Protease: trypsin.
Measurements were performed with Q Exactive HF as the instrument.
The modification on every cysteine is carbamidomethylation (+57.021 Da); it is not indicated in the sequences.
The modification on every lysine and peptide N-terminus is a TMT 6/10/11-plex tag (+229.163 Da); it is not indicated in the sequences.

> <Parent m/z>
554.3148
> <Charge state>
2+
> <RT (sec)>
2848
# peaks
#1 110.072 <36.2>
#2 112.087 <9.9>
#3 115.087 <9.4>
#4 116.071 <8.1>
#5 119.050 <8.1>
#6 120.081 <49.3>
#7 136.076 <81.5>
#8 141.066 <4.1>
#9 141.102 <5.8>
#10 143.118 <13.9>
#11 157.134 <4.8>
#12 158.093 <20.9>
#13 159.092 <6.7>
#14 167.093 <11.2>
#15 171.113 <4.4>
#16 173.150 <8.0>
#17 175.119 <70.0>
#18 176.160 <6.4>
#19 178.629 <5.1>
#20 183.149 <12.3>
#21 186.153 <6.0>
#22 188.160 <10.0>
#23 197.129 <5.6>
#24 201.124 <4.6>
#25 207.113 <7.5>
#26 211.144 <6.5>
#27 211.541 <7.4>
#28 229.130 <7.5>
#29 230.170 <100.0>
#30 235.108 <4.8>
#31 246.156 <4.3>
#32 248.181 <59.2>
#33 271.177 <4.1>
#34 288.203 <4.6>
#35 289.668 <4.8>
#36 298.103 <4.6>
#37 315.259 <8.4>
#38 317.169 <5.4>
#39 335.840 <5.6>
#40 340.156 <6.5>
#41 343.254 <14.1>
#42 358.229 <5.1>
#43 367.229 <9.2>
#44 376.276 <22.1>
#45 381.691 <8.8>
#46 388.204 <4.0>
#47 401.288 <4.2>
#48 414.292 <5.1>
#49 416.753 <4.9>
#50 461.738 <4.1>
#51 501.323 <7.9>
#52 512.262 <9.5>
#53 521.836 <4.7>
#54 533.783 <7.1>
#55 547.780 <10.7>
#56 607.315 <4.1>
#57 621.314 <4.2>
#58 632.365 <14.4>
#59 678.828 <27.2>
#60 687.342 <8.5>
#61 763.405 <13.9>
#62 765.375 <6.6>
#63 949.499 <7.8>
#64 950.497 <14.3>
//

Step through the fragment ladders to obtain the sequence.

Precursor (2+) at m/z 554.3148: neutral mass 1106.615 Da.

The y-ion series, read from the C-terminus, with a start of 19.018 (water plus a proton):
y1 175.119: +156.101 = R
y2 246.156: +71.037 = A
y ion 765.375: +519.219 = a gap, left open
End of the y ladder to MH+: 342.25 = L/I with the terminal +229.16

From the N-terminus, the b series, with one proton (1.007) as its origin:
b1 343.254: +342.247 = L/I with the terminal +229.16
b2 414.292: +71.038 = A
b3 501.323: +87.031 = S
b4 632.365: +131.042 = M
b5 763.405: +131.040 = M
Last b -> MH+ - H2O (whole peptide): 326.21 = a gap, left open

Across the two ladders, b 763.405 to the complement of y 246.156: 99.07 = V

LASMMVAR matches; calculated mass 1106.614 Da. These steps cannot tell L from I.

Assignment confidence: confident
Ion assignments: 175.119 -> y(1) | 246.156 -> y(2) | 765.375 -> y(7) | 343.254 -> b(1) | 414.292 -> b(2) | 501.323 -> b(3) | 632.365 -> b(4) | 763.405 -> b(5) | 158.093 -> y(1)-NH3 | 229.130 -> y(2)-NH3 | 315.259 -> a(1) | 112.087 -> imm R-NH3 | 230.170 -> whole tag